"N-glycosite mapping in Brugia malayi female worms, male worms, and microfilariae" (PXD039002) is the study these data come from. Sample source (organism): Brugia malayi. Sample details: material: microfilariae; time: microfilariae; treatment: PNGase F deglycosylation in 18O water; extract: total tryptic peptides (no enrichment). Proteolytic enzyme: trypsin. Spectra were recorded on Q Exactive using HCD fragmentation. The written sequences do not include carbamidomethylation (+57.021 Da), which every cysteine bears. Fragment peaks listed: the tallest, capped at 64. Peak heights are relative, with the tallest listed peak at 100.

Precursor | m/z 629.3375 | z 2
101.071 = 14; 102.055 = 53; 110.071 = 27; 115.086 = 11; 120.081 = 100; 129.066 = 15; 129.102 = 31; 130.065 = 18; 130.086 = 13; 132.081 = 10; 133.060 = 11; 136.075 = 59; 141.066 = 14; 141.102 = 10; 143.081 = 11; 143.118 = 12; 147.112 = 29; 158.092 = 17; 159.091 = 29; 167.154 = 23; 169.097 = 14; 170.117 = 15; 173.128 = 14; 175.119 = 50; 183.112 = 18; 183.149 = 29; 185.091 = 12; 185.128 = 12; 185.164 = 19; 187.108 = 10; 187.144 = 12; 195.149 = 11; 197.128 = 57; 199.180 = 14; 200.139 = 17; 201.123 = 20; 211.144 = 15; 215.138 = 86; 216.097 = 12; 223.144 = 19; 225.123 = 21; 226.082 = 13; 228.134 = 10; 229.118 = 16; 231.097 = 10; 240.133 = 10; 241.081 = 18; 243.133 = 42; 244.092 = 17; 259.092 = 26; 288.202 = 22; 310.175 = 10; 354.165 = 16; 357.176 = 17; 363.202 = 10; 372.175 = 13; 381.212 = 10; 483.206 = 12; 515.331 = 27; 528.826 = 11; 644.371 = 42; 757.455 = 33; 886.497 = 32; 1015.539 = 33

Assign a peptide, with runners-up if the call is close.
1) ELEELENLLR | near certain

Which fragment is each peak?
102.055 -> a1; 158.092 -> y1-NH3; 175.119 -> y1; 215.138 -> a2; 225.123 -> b2-H2O; 243.133 -> b2; 288.202 -> y2; 354.165 -> b3-H2O; 357.176 -> int. LEN; 372.175 -> b3; 483.206 -> b4-H2O; 515.331 -> y4; 644.371 -> y5; 757.455 -> y6; 886.497 -> y7; 1015.539 -> y8